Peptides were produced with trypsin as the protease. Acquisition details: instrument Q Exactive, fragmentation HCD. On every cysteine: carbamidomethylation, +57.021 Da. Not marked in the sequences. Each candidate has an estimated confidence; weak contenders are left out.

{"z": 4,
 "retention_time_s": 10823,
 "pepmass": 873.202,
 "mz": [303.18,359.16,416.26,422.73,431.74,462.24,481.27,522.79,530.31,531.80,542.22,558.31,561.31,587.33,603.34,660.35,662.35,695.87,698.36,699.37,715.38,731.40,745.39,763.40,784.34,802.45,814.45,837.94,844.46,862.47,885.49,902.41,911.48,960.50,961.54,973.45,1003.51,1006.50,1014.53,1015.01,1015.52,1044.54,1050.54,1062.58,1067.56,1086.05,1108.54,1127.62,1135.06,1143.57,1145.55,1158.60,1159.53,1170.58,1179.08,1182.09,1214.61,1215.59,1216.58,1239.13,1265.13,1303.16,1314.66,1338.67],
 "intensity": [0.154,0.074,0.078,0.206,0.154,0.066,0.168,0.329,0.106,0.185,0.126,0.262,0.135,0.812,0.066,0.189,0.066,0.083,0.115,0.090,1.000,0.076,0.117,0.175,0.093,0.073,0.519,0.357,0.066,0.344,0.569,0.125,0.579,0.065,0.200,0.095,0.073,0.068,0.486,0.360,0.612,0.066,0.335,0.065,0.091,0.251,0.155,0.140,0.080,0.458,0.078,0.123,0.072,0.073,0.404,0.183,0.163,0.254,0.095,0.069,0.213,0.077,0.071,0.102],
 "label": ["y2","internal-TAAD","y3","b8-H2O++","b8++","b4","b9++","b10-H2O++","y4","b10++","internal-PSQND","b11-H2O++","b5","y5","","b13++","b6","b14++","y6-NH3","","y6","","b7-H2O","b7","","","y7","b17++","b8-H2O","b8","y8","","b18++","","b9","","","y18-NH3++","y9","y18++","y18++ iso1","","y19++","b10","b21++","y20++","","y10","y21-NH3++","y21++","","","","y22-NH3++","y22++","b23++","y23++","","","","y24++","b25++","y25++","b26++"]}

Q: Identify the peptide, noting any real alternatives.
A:
1. M[Oxidation]KSVVTTVVTAADAAGRFPSQNDLEAVQGNIQR [0.99]

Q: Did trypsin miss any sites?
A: Number missed: 2, directly after K2 and R17.

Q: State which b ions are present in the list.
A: b4, b5, b6, b7, b8, b9, b10, b13, b14, b17, b18, b21, b23, b25 and b26.